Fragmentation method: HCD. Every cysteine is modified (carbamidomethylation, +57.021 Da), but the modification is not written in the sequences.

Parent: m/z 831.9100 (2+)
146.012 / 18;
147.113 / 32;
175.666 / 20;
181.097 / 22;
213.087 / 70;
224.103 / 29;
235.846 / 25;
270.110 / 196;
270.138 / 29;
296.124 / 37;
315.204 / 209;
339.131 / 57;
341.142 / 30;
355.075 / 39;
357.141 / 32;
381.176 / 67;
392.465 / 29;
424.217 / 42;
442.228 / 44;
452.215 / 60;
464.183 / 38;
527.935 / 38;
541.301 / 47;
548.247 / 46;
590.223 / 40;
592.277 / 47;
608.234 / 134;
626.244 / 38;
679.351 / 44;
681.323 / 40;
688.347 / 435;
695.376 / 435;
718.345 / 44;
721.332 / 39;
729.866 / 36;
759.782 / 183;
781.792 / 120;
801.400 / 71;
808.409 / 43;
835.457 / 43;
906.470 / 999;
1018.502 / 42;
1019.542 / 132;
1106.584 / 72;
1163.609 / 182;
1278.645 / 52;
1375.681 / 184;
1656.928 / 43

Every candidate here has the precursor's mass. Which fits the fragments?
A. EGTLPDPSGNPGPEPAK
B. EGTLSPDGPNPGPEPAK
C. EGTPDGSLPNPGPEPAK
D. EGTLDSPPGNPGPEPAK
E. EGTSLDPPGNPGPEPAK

Best fit: C

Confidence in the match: 0.99
Fragment matches: 147.113 (y1) | 315.204 (y3) | 541.301 (y5) | 695.376 (y7) | 906.470 (y9) | 1019.542 (y10) | 1106.584 (y11) | 1163.609 (y12) | 1278.645 (y13) | 1375.681 (y14) | 688.347 (y14++) | 679.351 (y14-H2O++) | 729.866 (y15-H2O++) | 270.110 (b3-H2O) | 626.244 (b7-H2O) | 213.087 (int(PD)) | 357.141 (int(PDGS)) | 381.176 (int(PGPE)) | 592.277 (int(PNPGPE))